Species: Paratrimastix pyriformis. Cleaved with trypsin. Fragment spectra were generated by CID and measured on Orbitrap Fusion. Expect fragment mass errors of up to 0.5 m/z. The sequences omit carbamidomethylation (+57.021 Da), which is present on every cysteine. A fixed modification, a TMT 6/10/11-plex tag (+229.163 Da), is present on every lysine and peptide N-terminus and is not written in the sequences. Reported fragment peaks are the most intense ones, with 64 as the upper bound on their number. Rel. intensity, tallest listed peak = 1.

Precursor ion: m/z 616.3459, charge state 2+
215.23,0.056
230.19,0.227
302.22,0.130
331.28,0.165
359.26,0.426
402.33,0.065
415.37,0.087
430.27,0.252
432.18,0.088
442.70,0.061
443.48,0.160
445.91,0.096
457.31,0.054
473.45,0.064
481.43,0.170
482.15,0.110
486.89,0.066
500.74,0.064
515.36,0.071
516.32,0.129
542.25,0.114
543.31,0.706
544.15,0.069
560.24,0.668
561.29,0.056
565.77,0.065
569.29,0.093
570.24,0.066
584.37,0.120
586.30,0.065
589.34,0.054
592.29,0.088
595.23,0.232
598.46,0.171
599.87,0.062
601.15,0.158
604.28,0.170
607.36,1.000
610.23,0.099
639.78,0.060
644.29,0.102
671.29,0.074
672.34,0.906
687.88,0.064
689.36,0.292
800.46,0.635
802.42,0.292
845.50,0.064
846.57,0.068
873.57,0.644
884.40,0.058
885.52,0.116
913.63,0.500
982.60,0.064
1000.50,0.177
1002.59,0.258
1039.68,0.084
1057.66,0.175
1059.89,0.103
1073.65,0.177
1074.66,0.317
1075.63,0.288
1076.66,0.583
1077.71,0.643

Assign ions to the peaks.
y2-NH3+	215.23
y3-NH3+	302.22
a1+	331.28
b1+	359.26
a2+	402.33
b2+	430.27
y4+	432.18
a3+	515.36
b3+	543.31
b3+ 13C	544.15
y5+	560.24
y5+ 13C	561.29
parent-H2O++	607.36
y6-H2O+	671.29
b4+	672.34
y6+	689.36
b5+	800.46
y7+	802.42
y8+	873.57
a6+	885.52
b6+	913.63
b7-H2O+	982.60
b7+	1000.50
b8+	1057.66

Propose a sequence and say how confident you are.
EALEQLSGR, probability 99%